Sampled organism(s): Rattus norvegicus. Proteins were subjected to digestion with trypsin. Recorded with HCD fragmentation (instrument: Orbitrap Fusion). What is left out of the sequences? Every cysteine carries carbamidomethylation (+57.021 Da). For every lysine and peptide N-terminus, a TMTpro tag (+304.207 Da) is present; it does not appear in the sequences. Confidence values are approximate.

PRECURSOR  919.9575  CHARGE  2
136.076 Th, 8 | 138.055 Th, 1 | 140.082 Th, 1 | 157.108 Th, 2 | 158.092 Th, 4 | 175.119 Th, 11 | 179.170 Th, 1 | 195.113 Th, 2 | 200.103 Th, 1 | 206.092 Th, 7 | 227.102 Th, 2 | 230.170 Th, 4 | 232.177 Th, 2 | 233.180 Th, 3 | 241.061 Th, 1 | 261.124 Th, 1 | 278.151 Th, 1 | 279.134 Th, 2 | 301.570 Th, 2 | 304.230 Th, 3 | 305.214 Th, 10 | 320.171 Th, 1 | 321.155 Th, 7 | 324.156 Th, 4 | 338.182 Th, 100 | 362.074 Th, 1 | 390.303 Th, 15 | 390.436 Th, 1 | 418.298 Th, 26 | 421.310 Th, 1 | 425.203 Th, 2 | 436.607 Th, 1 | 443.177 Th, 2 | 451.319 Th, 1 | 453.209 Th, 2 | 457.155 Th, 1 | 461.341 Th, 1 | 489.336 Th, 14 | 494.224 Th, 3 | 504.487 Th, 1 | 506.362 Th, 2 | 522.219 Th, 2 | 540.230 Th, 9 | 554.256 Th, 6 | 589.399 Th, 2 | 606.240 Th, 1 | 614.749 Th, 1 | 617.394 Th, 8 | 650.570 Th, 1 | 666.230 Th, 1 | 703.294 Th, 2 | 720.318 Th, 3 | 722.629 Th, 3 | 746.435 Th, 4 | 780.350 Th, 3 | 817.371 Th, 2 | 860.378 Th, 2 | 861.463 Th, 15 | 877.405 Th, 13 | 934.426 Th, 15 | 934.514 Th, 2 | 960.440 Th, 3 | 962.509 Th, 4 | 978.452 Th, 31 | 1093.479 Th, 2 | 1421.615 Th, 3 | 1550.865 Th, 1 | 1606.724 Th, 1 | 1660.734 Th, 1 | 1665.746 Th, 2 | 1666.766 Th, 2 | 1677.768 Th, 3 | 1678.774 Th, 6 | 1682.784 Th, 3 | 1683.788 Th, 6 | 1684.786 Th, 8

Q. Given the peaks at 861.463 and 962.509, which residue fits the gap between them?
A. The match is threonine (T): gap 101.046, residue mass 101.048.

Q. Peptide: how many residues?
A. The peptide has 13 residues.

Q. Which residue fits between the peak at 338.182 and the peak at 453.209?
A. With a residue mass of 115.027, aspartate (D) matches the gap of 115.027.

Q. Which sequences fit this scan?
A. LAQEDTPPETDYR (firm)

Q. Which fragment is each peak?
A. {"338.182": "y2", "978.452": "y8", "418.298": "b1", "861.463": "b5", "390.303": "a1", "489.336": "b2", "877.405": "y7", "175.119": "y1", "305.214": "cleaved tag", "540.230": "int(PPETD)", "136.076": "Y immonium", "617.394": "b3", "321.155": "y2-NH3", "554.256": "y4", "962.509": "b6", "158.092": "y1-NH3", "746.435": "b4", "324.156": "int(PPE)", "960.440": "y8-H2O", "780.350": "y6", "1421.615": "y12", "443.177": "int(EDTP)", "157.108": "y1-H2O", "1093.479": "y9", "703.294": "int(PPETDY)", "860.378": "y7-NH3", "934.514": "a6", "425.203": "int(TPPE)", "227.102": "int(PE)", "195.113": "int(PP)", "453.209": "y3", "589.399": "a3", "606.240": "int(PETDY)", "200.103": "int(AQ)", "461.341": "a2", "320.171": "y2-H2O"}

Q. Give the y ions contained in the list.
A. y1, y2, y3, y4, y6, y7, y8, y9 and y12.

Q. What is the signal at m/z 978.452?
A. The signal at m/z 978.452 corresponds to y8, namely the last 8 residues (TPPETDYR), charge 1+.

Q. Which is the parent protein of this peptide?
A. Ubiquitin carboxyl-terminal hydrolase 25 (Usp25, A0A8I5ZPF8), residues 861 to 873.